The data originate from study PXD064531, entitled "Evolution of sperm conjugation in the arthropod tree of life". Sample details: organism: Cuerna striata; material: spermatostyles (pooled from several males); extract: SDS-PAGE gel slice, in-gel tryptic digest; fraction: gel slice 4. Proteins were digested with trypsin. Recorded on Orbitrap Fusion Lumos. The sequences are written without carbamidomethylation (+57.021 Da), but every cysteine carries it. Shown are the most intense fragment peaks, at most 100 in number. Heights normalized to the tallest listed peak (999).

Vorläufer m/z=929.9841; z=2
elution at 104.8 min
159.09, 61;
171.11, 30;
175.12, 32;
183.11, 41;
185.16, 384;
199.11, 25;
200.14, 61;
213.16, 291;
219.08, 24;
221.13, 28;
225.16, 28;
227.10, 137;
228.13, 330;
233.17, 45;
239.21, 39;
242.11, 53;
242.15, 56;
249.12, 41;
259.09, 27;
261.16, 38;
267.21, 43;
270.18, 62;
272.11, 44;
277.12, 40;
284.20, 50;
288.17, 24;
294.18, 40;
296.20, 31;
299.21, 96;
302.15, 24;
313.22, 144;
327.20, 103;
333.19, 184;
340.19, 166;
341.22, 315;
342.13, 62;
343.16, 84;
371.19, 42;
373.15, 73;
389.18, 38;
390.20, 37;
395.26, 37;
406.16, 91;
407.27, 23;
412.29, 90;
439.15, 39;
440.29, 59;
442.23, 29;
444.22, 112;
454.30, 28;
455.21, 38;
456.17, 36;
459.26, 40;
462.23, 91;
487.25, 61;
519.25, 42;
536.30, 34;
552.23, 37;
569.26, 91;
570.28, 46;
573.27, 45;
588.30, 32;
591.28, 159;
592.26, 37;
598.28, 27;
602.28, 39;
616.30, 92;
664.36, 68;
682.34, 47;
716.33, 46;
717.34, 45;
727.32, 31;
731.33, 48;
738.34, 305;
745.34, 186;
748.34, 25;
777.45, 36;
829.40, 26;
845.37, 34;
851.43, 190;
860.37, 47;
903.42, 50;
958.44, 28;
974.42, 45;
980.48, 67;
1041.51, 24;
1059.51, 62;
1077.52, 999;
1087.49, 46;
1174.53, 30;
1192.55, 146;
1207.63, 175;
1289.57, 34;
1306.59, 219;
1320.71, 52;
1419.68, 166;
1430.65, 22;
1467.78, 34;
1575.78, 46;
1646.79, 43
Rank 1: IVAGVLNN[+0.9840]PELFEEWK
Confidence: confident, 98%
Modified residues: deamidation on N8
Calculated monoisotopic mass: 1857.9513 Da
Bonds covered: 13 of 15
Protein match: aspartate transaminase (g.39573, A0A1B6EL05)
Location: 82-97
Peak identities: [(333.19, "y2"), (462.23, "y3"), (591.28, "y4"), (738.34, "y5"), (851.43, "y6"), (980.48, "y7"), (1077.52, "y8"), (1192.55, "y9"), (1306.59, "y10"), (1419.68, "y11"), (1575.78, "y13"), (1646.79, "y14"), (213.16, "b2"), (284.20, "b3"), (341.22, "b4"), (440.29, "b5"), (444.22, "y3-H2O"), (573.27, "y4-H2O"), (1059.51, "y8-H2O"), (1289.57, "y10-NH3"), (185.16, "a2"), (313.22, "a4"), (412.29, "a5"), (171.11, "int. VA"), (199.11, "int. PE-CO"), (200.14, "int. LN-CO"), (227.10, "int. PE"), (228.13, "int. LN"), (233.17, "int. LF-CO"), (249.12, "int. FE-CO"), (259.09, "int. EE"), (261.16, "int. LF"), (270.18, "int. GVL"), (277.12, "int. FE"), (327.20, "int. VLN"), (340.19, "int. PEL"), (342.13, "int. N[+0.9840]PE"), (343.16, "int. LNN[+0.9840]"), (390.20, "int. ELF"), (406.16, "int. FEE"), (442.23, "int. VLNN[+0.9840]"), (455.21, "int. N[+0.9840]PEL"), (456.17, "int. NN[+0.9840]PE"), (487.25, "int. PELF"), (519.25, "int. ELFE"), (616.30, "int. PELFE"), (745.34, "int. PELFEE"), (159.09, "imm. W")]